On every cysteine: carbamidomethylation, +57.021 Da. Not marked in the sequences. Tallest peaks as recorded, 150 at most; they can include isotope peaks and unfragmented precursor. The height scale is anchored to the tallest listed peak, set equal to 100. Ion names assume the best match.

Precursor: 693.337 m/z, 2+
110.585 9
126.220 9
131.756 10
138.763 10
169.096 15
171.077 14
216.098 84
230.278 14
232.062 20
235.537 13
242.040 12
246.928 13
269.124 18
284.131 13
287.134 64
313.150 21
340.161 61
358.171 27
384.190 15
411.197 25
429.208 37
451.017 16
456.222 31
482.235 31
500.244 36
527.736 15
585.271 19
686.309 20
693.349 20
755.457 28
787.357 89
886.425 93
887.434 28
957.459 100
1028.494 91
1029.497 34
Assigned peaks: y2 = 284.131, y4 = 456.222, y6 = 686.309, y7 = 787.357, y8 = 886.425, y9 = 957.459, y10 = 1028.494, b3 = 216.098, b4 = 287.134, b5 = 358.171, b6 = 429.208, b7 = 500.244, b4-18 = 269.124, b5-18 = 340.161, b6-18 = 411.197, b7-18 = 482.235, y8 isotope = 887.434, y10 isotope = 1029.497
Best match: SGAAAAAVTTETAQH, firm, 99%
Formula: C56H92N18O23; Matched intensity: 76%; Protein's organism: Homo sapiens; Precursor neutral mass: 1384.659 Da

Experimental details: The sample under study is from Homo sapiens. The peptide ions were fragmented by HCD.